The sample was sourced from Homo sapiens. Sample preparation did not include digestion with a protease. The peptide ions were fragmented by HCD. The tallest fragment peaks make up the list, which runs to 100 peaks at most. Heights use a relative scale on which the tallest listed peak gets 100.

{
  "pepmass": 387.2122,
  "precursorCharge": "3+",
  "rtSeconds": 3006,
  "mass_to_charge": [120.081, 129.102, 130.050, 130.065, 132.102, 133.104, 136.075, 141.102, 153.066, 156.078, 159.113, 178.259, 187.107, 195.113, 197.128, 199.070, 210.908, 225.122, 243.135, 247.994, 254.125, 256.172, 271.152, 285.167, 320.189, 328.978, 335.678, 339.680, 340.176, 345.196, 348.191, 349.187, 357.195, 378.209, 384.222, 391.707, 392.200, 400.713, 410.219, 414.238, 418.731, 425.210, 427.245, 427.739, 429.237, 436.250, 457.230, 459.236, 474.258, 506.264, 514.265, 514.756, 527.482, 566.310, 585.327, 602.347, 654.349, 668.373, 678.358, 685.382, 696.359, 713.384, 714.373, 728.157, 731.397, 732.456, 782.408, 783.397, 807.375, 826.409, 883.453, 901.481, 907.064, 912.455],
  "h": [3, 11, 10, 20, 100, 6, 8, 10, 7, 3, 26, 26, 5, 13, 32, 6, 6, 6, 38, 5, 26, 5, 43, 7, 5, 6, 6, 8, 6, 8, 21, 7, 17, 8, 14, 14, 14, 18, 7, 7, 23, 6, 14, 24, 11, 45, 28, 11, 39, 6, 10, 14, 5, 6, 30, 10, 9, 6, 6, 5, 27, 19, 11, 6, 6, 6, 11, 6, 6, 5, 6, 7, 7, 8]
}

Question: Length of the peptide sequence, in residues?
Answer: Its length is 9 residues.

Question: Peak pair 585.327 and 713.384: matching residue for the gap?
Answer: Taking the difference yields 128.057, in agreement with glutamine (Q), residue mass 128.059.

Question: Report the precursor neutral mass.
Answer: 1158.615 Da; that is (m/z − 1.00728) times 3.

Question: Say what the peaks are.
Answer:
y(1): 132.102
b(2): 271.152
y(2)-H2O: 243.135
b(4): 585.327
b(3): 457.230
b(5)-NH3: 696.359
internal SV-CO: 159.113
b(2)-NH3: 254.125
b(5)-H2O++: 348.191
b(5): 713.384
b(6)++: 400.713
b(5)++: 357.195
b(6)-H2O++: 391.707
b(6)-NH3++: 392.200
b(6)-H2O: 782.408
a(3): 429.237
b(6)-NH3: 783.397
y(1) 13C: 133.104
y(6)-H2O: 685.382
internal SV: 187.107

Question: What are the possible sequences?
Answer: NRWKQSVEL (firm, 99%)

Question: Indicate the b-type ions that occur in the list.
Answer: b2, b3, b4, b5 and b6.

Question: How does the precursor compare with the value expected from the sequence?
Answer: From the calculated m/z, 387.2121, an error of +0.2 ppm follows.